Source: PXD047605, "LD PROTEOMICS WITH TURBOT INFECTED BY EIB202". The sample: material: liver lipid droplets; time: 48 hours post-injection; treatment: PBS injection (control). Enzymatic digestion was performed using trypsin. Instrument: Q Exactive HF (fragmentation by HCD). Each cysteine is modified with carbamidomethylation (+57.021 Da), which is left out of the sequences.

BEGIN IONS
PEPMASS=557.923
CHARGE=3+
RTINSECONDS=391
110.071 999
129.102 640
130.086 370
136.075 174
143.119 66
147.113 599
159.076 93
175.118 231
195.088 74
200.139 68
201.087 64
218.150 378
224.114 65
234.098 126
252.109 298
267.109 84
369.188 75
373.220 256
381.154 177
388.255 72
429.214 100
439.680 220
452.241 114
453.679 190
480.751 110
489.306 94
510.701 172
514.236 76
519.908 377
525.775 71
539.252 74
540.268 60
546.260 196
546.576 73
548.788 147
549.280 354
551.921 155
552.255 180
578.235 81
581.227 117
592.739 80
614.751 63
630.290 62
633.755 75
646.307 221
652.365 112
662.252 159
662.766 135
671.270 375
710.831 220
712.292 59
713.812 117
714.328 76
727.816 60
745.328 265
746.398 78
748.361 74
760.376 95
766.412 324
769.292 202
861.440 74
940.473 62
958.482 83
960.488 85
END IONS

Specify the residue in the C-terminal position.
Lysine, symbol K.

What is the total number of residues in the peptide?
Peptide length = 16 residues.

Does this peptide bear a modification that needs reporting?
Negative.

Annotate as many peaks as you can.
mz,ion
147.113,y1 +K
218.150,y2 +A
388.255,y4 +GI
489.306,y5 +T
652.365,y6 +Y
766.412,y7 +N
452.241,y8^2 +H
960.488,y9 +G
480.751,y9^2
646.307,y12^2 +AEM
710.831,y13^2 +E
519.908,y14^3 +H
252.109,b3 +GGH
381.154,b4 +E
581.227,b6 +AE
769.292,b8 +MG
453.679,b9^2 +H
510.701,b10^2 +N
671.270,b13^2 +YTG
727.816,b14^2 +I
129.102,y1-18
130.086,y1-17
200.139,y2-18
234.098,b3-18
633.755,b12-18^2
224.114,a3
551.921,parent-18^3
159.076,int TG
195.088,int GH
201.087,int EA
267.109,int HE
110.071,imm. H
136.075,imm. Y
552.255,parent-18^3 13C

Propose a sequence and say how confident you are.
{"GGHEAEMGHNYTGIAK": 0.99}